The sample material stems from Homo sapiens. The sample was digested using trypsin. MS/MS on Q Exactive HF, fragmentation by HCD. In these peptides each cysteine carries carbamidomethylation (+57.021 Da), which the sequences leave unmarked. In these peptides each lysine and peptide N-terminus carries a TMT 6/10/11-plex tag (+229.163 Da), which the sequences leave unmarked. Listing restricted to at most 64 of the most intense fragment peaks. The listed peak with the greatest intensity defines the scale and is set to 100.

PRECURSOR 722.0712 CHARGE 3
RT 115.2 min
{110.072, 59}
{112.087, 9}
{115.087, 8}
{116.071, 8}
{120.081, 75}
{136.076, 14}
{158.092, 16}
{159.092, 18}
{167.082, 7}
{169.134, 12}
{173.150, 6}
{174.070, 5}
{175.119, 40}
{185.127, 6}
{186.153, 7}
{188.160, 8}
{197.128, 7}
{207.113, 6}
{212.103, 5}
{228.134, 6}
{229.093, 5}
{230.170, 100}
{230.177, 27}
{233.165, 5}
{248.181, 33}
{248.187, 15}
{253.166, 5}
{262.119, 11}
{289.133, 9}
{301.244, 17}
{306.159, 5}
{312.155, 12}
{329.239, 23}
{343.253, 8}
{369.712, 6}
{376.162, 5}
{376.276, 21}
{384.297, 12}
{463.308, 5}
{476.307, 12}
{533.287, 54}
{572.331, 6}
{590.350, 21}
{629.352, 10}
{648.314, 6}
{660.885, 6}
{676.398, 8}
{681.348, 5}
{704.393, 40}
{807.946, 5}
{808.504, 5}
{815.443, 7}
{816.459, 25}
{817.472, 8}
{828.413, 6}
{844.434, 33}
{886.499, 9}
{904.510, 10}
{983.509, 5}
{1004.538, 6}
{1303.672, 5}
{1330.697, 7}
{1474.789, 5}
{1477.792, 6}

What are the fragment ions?
* 175.119 = y1 +R
* 306.159 = y2 +M
* 533.287 = y4 +VQ
* 648.314 = y5 +D
* 844.434 = y7 +PV
* 329.239 = b1 +V
* 476.307 = b2 +F
* 590.350 = b3 +N
* 704.393 = b4 +N
* 817.472 = b5 +I
* 904.510 = b6 +S
* 660.885 = b9^2+ +FLR
* 816.459 = b12^2+ +PVD
* 158.092 = y1-17
* 289.133 = y2-17
* 983.509 = y8-17
* 1330.697 = y11-17
* 886.499 = b6-18
* 807.946 = b12-17^2+
* 301.244 = a1
* 676.398 = a4
* 169.134 = PV-28 internal
* 197.128 = PV internal
* 228.134 = NI internal
* 229.093 = NN internal
* 262.119 = FN internal
* 312.155 = PVD internal
* 376.162 = FNN internal
* 112.087 = immonium R-17
* 120.081 = immonium F
* 230.170 = cleaved tag

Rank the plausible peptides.
VFNNISFLRPVDVQMR
Est. probability: 0.99

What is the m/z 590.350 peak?
At m/z 590.350: b3, corresponding to the first 3 residues (VFN), charge 1+.

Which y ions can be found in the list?
y1, y2, y4, y5 and y7.

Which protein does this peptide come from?
Serine/threonine-protein kinase TBK1 (TBK1, Q9UHD2), residues 39 to 54.

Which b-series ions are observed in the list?
b1, b2, b3, b4, b5, b6, b9 and b12.